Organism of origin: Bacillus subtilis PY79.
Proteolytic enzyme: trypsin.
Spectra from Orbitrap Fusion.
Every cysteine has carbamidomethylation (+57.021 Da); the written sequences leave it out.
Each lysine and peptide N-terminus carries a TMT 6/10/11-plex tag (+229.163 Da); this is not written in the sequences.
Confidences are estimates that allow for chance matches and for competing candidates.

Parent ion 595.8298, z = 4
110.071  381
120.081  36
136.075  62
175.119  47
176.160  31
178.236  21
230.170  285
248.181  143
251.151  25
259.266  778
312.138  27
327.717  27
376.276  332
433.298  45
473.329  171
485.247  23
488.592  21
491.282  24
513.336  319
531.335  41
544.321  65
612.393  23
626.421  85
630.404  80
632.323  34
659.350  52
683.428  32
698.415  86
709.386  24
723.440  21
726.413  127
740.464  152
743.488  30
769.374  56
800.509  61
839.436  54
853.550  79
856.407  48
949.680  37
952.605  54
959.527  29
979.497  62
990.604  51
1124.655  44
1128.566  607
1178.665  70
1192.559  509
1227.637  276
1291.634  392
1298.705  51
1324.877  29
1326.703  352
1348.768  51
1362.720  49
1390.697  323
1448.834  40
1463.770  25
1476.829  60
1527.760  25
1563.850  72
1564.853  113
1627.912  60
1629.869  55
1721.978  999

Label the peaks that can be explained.
y1 +K: 376.276
y2 +H: 513.336
y3 +L: 626.421
y4 +N: 740.464
y5 +L: 853.550
y6 +H: 990.604
b5: 726.413
b9: 1192.559
b10 +V: 1291.634
b11 +V: 1390.697
b12 +H: 1527.760
y4-NH3: 723.440
b5-NH3: 709.386
b9-CH4SO: 1128.566
b10-CH4SO: 1227.637
b11-CH4SO: 1326.703
b12-CH4SO: 1463.770
a5: 698.415
imm. H: 110.071
imm. F: 120.081
whole tag: 230.170

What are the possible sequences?
1. ARPGDM(ox)GFDVVHLNLHK (prob. 0.99)

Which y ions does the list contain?
y1, y2, y3, y4, y5 and y6.